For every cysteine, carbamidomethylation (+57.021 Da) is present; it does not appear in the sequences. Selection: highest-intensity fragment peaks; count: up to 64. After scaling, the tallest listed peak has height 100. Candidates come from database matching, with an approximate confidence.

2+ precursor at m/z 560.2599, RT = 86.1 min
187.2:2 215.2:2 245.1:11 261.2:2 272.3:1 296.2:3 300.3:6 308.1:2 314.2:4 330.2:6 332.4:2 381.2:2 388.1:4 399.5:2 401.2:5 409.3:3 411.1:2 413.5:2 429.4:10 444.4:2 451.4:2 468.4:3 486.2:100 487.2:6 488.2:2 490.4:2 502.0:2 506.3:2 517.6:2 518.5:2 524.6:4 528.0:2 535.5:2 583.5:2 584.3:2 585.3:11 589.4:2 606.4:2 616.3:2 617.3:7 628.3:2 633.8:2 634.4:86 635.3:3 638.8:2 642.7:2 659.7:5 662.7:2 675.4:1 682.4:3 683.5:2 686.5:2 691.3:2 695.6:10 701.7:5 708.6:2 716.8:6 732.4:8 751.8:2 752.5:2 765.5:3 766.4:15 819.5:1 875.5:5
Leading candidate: AGMQFVGPSPE [99%]
Modified residues: none; Bonds covered: 5 of 10; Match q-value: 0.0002; Residues the ladder does not order: A1-Q4, P8-S9, P10-E11
Fragment annotation: 245.1 y2, 429.4 y4, 486.2 y5, 585.3 y6, 732.4 y7, 388.1 b4, 634.4 b6, 691.3 b7, 875.5 b9, 314.2 y3-H2O, 616.3 b6-H2O, 617.3 b6-NH3, 606.4 a6, 487.2 y5 13C, 635.3 b6 13C

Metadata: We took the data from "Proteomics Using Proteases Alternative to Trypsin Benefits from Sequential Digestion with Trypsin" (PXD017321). This sample is of Schizosaccharomyces pombe OY26 origin. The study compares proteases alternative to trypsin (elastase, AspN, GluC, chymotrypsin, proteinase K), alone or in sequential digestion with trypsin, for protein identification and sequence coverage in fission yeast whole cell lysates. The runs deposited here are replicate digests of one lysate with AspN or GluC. Conditions of this sample: strain: oy26; material: whole cell lysate; extract: in-gel digest with GluC. enzyme=Glu-C. Fragmentation by CID; spectra measured on LTQ Orbitrap Elite. Low-resolution MS/MS; allow 0.5 m/z on fragment masses.